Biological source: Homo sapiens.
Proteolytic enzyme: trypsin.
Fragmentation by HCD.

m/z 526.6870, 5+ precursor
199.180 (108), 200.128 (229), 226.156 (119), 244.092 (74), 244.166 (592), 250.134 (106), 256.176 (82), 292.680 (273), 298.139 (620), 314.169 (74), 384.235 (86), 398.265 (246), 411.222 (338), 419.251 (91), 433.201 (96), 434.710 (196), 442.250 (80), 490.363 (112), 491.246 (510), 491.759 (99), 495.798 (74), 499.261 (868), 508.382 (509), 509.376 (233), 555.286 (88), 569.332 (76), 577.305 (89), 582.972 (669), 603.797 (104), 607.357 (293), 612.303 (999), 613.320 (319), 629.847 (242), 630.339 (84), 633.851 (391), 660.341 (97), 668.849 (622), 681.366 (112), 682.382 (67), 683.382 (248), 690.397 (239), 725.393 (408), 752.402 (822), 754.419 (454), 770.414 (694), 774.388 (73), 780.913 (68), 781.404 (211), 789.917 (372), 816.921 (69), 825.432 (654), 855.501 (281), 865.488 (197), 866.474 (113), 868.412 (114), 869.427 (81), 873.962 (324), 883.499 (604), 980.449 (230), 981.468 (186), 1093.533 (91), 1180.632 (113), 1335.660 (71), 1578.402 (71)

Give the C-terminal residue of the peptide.
That is lysine (K).

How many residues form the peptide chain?
The peptide is 23 residues long.

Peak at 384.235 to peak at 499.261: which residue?
Observed difference: 115.026. Matching residue: aspartate (D). Residue mass: 115.027.

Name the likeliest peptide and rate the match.
VRQDLASLPAELINQIGNRC(+57.02)HPK (0.99)

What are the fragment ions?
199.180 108 unknown
200.128 229 unknown
226.156 119 y2-H2O
244.092 74 internal QD
244.166 592 y2
250.134 106 b4++
256.176 82 b2
292.680 273 unknown
298.139 620 internal PAE
314.169 74 internal AEL
384.235 86 b3
398.265 246 unknown
411.222 338 internal LPAE
419.251 91 unknown
433.201 96 unknown
434.710 196 y7++
442.250 80 b8++
490.363 112 unknown
491.246 510 unknown
491.759 99 unknown
495.798 74 unknown
499.261 868 b4
508.382 509 unknown
509.376 233 unknown
555.286 88 y9++
569.332 76 unknown
577.305 89 unknown
582.972 669 y15+++
603.797 104 y10-NH3++
607.357 293 unknown
612.303 999 y10++
613.320 319 unknown
629.847 242 unknown
630.339 84 unknown
633.851 391 unknown
660.341 97 y11-NH3++
668.849 622 y11++
681.366 112 unknown
682.382 67 unknown
683.382 248 b6
690.397 239 unknown
725.393 408 y12++
752.402 822 b7-H2O
754.419 454 unknown
770.414 694 b7
774.388 73 unknown
780.913 68 y13-H2O++
781.404 211 y13-NH3++
789.917 372 y13++
816.921 69 y14-NH3++
825.432 654 y14++
855.501 281 a8
865.488 197 b8-H2O
866.474 113 b8-NH3
868.412 114 y7
869.427 81 unknown
873.962 324 y15++
883.499 604 b8
980.449 230 unknown
981.468 186 unknown
1093.533 91 unknown
1180.632 113 b11
1335.660 71 unknown
1578.402 71 unknown

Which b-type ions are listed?
b2, b3, b4, b6, b7, b8 and b11.

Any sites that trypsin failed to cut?
The sequence shows 2: after R2 and R19.